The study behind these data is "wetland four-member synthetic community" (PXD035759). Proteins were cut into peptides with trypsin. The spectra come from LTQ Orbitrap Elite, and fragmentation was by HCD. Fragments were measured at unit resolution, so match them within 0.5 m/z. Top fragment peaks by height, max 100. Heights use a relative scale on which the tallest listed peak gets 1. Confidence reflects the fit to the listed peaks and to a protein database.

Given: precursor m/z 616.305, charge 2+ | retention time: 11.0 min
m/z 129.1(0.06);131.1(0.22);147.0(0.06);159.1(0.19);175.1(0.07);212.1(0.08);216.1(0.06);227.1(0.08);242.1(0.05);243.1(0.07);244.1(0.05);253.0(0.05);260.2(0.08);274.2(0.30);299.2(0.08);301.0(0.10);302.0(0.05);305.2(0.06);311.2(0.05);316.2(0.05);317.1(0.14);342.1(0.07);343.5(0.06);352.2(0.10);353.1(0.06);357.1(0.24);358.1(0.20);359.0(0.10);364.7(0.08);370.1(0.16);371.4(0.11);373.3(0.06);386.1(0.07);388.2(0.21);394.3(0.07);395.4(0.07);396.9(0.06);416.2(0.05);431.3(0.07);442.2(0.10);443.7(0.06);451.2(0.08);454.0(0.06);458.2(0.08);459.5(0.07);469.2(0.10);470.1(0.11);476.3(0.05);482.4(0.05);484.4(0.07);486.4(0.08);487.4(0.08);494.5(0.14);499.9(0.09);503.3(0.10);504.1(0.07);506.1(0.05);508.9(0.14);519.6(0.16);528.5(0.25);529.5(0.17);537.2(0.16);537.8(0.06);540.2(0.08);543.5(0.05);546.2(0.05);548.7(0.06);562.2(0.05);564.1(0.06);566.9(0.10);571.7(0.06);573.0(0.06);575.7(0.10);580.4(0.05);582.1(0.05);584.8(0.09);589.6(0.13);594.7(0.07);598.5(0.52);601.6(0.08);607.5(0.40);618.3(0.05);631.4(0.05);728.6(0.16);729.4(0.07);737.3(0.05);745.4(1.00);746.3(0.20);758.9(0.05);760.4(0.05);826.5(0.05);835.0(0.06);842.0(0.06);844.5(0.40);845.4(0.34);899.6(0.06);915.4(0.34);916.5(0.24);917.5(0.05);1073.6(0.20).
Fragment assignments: y(6) 745.4, y(7) 844.5, parent-H2O++ 607.5, y(8) 915.4, y(2) 274.2, y(8) 13C 916.5, a(2) 131.1, b(5) 388.2, y(6) 13C 746.3, y(10) 1073.6, b(2) 159.1, y(10)++ 537.2, b(5)-H2O 370.1, b(4) 317.1, y(9)++ 508.9, b(6)-H2O 469.2, y(4) 503.3, y(9)-H2O++ 499.9, y(8)++ 458.2, b(6) 487.4, b(4)-H2O 299.2, y(1) 175.1, b(8) 729.4, b(3) 216.1, y(5) 631.4
Sequences that fit:
* SAGTAVNQNDVR, confident, 99%
Elemental formula: C48H82N18O20
Monoisotopic mass: 1230.5953 Da
Bond coverage: 9 of 11
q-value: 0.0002
Source protein: cellulase (Ccel_1655, B8I2L3)
Species: Ruminiclostridium cellulolyticum
Observed mass: 1230.595 Da
Order taken from the database: S1-A2, N9-D10